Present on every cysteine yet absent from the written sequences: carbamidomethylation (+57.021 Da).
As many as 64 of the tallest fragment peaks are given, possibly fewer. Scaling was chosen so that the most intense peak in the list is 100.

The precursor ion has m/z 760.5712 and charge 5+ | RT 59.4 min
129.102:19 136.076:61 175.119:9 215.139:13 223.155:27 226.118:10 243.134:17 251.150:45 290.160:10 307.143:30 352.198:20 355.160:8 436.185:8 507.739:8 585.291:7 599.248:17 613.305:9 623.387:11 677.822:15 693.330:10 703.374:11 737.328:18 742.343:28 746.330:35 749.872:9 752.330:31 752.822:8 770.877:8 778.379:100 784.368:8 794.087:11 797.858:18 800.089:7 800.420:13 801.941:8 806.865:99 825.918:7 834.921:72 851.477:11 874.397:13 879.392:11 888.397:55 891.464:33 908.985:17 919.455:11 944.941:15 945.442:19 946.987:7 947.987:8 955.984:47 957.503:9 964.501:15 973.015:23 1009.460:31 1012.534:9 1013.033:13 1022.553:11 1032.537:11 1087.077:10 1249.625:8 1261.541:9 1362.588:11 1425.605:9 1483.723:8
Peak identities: y2 = 307.14; y3 = 436.19; y4 = 599.25; y6 = 784.37; y11++ = 693.33; y12++ = 749.87; y13++ = 778.38; y14++ = 834.92; y15++ = 891.46; y16++ = 955.98; y17++ = 1012.53; b2 = 251.15; b3 = 352.20; b11++ = 613.31; b12++ = 677.82; b13++ = 742.34; b14++ = 806.87; b15++ = 888.40; b16++ = 944.94; b17++ = 1009.46; y1-H2O = 129.10; y14-H2O++ = 825.92; y16-H2O++ = 946.99; b14-H2O++ = 797.86; b15-H2O++ = 879.39; a2 = 223.16; internal LT = 215.14; internal LE = 243.13; imm. Y = 136.08; b16++ iso1 = 945.44; y17++ iso1 = 1013.03
ID: HLTPTGREFEGEEEYLEILGITREQSGKYECK [confident, 99%]
Monoisotopic mass: 3797.8207 Da
Matched intensity: 69%
Cleavages seen: 17 of 31
Taxon: Homo sapiens
Neutral mass: 3797.820 Da

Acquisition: In terms of species, the sample is from Homo sapiens. The sample: clinical group: histologically normal; time: fetal; material: ovary; extract: basic reversed-phase peptide fractionation; method: basic reversed-phase fractionation, LTQ Orbitrap Elite; fraction: 24. The proteins had been digested by trypsin. The data were collected using HCD fragmentation.